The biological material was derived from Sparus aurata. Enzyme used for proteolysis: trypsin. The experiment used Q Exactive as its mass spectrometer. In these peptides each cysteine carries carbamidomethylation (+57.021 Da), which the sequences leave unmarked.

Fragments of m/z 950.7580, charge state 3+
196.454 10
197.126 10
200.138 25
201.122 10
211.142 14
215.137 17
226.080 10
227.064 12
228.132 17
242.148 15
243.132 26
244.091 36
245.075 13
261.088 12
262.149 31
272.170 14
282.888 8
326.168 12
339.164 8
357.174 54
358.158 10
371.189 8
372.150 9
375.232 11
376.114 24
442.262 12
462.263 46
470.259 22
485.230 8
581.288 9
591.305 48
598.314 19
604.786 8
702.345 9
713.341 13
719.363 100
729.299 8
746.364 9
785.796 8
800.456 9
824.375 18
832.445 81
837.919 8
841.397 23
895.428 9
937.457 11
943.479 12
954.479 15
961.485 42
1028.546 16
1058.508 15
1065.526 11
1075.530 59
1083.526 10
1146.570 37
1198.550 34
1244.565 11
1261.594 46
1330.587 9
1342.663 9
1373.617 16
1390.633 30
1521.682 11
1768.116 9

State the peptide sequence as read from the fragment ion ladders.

The precursor at m/z 950.7580 with charge 3+ has a neutral mass of 2849.252 Da.

y series, read from the C-terminus, beginning at water plus a proton (19.018):
y2 262.149: +243.131 = a gap consistent with D + K, or R + S
y3 375.232: +113.083 = L/I
y4 462.263: +87.031 = S
y5 591.305: +129.042 = E
y6 719.363: +128.058 = Q
y7 832.445: +113.082 = L/I
y8 961.485: +129.040 = E
y9 1075.530: +114.045 = N
y10 1146.570: +71.040 = A
y11 1261.594: +115.024 = D
y12 1390.633: +129.039 = E
y13 1521.682: +131.049 = M
Subtracting the last y ion from MH+: 1328.58 = a stretch of undetermined residues

The b ladder begins at 1.007 (a proton) and is read from the N-terminus:
b2 243.132: +242.125 = a gap consistent with E + L/I, or K + N
b3 357.174: +114.042 = N
b4 470.259: +113.085 = L/I
b5 598.314: +128.055 = Q
b6 713.341: +115.027 = D
b7 841.397: +128.056 = Q
b8 954.479: +113.082 = L/I
b9 1083.526: +129.047 = E
b10 1198.550: +115.024 = D

Across the two ladders, b 1198.550 to the complement of y 1521.682: 131.03 = M

That gives {242.125}NLQDQLEDMMEDANELQESL{243.131}; these steps do not settle the rest. Mass does not tell L from I, so L stands for either.

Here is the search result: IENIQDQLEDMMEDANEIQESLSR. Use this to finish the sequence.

Gap 242.125 -> IE (242.127)
Gap 243.131 -> SR (243.133)
The whole peptide comes to 2849.270 Da, against 2849.252 measured.

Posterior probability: 0.90
Labelled peaks: 200.14 -> int NI-CO; 201.12 -> int SL; 215.14 -> a2; 226.08 -> int EN-H2O; 227.06 -> int ED-H2O; 228.13 -> int NI; 242.15 -> int IQ; 243.13 -> b2; 244.09 -> int EN; 245.08 -> int ED; 261.09 -> int ME; 262.15 -> y2; 339.16 -> b3-H2O; 357.17 -> b3; 358.16 -> int LED; 371.19 -> int QLE; 372.15 -> int QDQ; 375.23 -> y3; 376.11 -> int EDM; 442.26 -> a4; 462.26 -> y4; 470.26 -> b4; 485.23 -> int ENIQ; 581.29 -> b5-NH3; 591.31 -> y5; 598.31 -> b5; 713.34 -> b6; 719.36 -> y6; 824.38 -> b7-NH3; 832.45 -> y7; 841.40 -> b7; 937.46 -> b8-NH3; 943.48 -> y8-H2O; 954.48 -> b8; 961.49 -> y8; 1058.51 -> y9-NH3; 1075.53 -> y9; 1083.53 -> b9; 1146.57 -> y10; 1198.55 -> b10; 1244.57 -> y11-NH3; 1261.59 -> y11; 1373.62 -> y12-NH3; 1390.63 -> y12; 1521.68 -> y13